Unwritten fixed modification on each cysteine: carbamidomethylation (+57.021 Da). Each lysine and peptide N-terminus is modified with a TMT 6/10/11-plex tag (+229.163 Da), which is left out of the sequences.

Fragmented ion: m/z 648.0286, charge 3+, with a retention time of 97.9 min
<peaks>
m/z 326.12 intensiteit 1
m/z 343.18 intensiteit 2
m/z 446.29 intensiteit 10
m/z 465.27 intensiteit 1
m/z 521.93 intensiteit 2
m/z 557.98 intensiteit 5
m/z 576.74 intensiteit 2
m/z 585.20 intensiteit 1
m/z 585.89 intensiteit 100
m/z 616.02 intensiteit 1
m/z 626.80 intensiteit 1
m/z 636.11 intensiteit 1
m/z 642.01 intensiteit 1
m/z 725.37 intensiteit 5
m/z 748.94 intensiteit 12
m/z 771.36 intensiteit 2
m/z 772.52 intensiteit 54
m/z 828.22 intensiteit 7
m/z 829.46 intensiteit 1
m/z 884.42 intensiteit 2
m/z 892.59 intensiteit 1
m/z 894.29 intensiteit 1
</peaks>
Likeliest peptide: TVQVDWRPAVDASLR [strong]
Modifications: only the fixed ones
Molecular formula: C83[13C]4H141N24[15N]O25
Intensity explained: 85%
Bonds covered: 3 of 14
Protein's organism: Paratrimastix pyriformis
Observed mass: 1941.064 Da
Order not fixed by the main ion series: T1-D5, W6-R7, P8-D11, A12-R15
Assignments: 446.29 is y4; 585.89 is y10^2+; 772.52 is b5; 557.98 is b7^2+; 748.94 is b11^2+

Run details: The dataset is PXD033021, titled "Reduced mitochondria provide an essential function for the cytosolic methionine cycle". This one is from Paratrimastix pyriformis. Conditions of this sample: material: cells; tmt channels: differential centrifugation subcellular fractions (LOPIT). Enzyme: trypsin. Spectra from Orbitrap Fusion, fragmentation method CID. The fragment scans are low resolution (about ±0.5 m/z).